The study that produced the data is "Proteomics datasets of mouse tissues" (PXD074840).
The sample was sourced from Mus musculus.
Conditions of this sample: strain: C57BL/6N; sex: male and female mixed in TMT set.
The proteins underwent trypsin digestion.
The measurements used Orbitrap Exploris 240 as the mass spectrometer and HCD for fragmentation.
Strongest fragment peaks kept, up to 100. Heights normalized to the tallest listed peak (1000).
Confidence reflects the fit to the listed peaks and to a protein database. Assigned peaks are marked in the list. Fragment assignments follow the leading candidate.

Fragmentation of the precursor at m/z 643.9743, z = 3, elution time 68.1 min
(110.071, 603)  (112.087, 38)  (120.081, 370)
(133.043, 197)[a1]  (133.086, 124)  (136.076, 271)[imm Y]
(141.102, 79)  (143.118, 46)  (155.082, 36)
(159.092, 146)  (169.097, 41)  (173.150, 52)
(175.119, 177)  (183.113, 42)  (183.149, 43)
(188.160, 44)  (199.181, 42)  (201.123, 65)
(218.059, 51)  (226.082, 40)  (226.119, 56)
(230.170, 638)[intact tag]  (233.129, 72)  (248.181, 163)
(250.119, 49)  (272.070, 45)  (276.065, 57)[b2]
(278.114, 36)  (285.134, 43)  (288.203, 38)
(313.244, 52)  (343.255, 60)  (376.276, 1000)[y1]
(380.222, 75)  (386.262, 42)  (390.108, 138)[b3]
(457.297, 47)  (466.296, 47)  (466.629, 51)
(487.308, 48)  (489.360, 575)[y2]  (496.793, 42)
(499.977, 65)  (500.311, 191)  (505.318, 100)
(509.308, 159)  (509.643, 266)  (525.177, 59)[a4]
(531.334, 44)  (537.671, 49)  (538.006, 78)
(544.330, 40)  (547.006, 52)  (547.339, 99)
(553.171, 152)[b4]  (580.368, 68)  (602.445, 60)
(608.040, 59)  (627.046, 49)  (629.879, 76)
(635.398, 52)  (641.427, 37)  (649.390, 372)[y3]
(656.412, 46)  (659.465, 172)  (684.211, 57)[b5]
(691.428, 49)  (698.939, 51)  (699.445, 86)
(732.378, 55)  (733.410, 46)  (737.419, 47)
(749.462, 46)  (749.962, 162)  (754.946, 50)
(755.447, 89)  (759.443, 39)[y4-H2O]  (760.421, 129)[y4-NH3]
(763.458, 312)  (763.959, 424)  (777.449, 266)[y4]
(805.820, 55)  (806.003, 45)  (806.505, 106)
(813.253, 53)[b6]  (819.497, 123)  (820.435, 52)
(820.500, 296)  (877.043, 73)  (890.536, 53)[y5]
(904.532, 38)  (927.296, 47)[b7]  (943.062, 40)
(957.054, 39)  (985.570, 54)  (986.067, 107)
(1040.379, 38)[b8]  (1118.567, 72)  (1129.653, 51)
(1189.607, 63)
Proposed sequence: C[Carbamidomethyl]DNYMENLLQC[Carbamidomethyl]IK[TMT6plex], probability 99%
Elemental formula: C78[13C]4H133N20[15N]O26S3 | Monoisotopic mass: 1928.8997 Da | Explained intensity: 36% | Bond coverage: 11 of 12 | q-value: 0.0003 | Protein match: Proline dehydrogenase 1, mitochondrial (Prodh, Q9WU79) | Position in protein: 207-219 | Protein's organism: Mus musculus | Observed mass: 1928.901 Da | Order taken from the database: C1-D2